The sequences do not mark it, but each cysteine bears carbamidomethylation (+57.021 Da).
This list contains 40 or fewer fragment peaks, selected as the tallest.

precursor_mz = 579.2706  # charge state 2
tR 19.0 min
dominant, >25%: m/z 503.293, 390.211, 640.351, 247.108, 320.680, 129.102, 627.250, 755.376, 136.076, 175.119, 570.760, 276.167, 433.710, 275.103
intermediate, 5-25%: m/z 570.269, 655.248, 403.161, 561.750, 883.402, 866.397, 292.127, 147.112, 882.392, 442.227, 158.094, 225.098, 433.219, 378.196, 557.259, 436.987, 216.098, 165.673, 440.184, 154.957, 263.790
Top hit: (pyro)-QYQDHLNTR
Confidence: confident, 99%
Theoretical neutral mass: 1156.5261 Da; Matched intensity: 79%; Bonds covered: 7 of 8; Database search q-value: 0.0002; Order not fixed by the main ion series: Q1-Y2
Fragment ions: 175.119 y1 | 276.167 y2 | 390.211 y3 | 503.293 y4 | 640.351 y5 | 320.680 y5^2+ | 755.376 y6 | 378.196 y6^2+ | 442.227 y7^2+ | 275.103 b2 | 403.161 b3 | 655.248 b5 | 158.094 y1-17 | 433.219 y7-18^2+ | 433.710 y7-17^2+ | 247.108 a2 | 627.250 a5 | 570.269 precursor-18^2+ | 570.760 precursor-17^2+ | 216.098 internal NT | 136.076 immonium Y

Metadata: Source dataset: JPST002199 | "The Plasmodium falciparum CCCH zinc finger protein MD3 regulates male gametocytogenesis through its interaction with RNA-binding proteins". Experimental condition: organism: Plasmodium falciparum. Digestion of the proteins employed trypsin. Fragmentation method: HCD.